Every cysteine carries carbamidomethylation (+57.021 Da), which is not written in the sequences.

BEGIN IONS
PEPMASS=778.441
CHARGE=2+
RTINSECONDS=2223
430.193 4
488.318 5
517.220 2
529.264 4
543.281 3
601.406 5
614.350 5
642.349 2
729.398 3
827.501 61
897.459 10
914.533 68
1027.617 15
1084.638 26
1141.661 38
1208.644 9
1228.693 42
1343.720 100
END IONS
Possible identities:
* VLDSGGLSPELSILR (prob. 0.99)
Intensity explained: 93%
Cleavages seen: 9 of 14
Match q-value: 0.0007
Precursor neutral mass: 1554.867 Da
Explained peaks: {"y13": 1343.72, "y8": 914.53, "y7": 827.50, "y12": 1228.69, "y11": 1141.66, "y10": 1084.64, "y9": 1027.62, "y5": 601.41, "y4": 488.32, "a7": 614.35, "b6": 529.26, "b7": 642.35}

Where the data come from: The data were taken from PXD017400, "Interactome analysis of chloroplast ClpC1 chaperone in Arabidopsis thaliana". Organism of origin: Arabidopsis thaliana. Strep-Tactin XT affinity purification, SDS-PAGE, 6 gel slices per lane, in-gel trypsin digestion, nanoLC C18 100 min gradient, Q Exactive data-dependent MS/MS. Cleaved with trypsin. Recorded on Q Exactive.